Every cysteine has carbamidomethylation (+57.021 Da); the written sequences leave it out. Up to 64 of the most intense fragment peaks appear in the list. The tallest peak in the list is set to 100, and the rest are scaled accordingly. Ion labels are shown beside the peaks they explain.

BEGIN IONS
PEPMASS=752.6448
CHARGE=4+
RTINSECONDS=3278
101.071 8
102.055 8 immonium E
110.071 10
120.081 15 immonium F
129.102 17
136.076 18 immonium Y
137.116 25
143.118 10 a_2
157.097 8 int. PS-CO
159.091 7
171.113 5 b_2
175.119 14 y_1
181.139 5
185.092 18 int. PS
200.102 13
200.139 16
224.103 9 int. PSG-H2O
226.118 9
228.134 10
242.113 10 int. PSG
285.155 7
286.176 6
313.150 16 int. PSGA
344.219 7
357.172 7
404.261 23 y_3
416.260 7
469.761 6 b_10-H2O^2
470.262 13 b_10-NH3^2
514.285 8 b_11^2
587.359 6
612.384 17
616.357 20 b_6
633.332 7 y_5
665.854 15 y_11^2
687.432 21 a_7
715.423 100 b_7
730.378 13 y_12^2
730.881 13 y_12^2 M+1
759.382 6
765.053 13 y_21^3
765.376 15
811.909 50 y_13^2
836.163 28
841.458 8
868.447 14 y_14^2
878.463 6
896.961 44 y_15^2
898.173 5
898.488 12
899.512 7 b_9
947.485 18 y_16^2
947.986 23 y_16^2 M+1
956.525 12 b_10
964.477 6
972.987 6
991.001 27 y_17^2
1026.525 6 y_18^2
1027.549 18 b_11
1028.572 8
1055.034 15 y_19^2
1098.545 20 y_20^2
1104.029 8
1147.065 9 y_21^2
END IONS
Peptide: GLFRAAVPSGASTGIYEALELRDNDKTR (99%)
Species: Homo sapiens

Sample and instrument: Sample origin: Homo sapiens. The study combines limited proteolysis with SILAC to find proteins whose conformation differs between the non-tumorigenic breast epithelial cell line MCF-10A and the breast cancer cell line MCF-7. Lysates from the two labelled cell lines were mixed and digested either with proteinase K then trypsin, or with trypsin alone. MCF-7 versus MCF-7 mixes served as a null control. Sample details: material: cell lysate; method: SILAC, Q Exactive; silac pair: MCF-10A vs MCF-7. The protein sample was treated with trypsin for digestion. For these spectra the fragmentation method was HCD.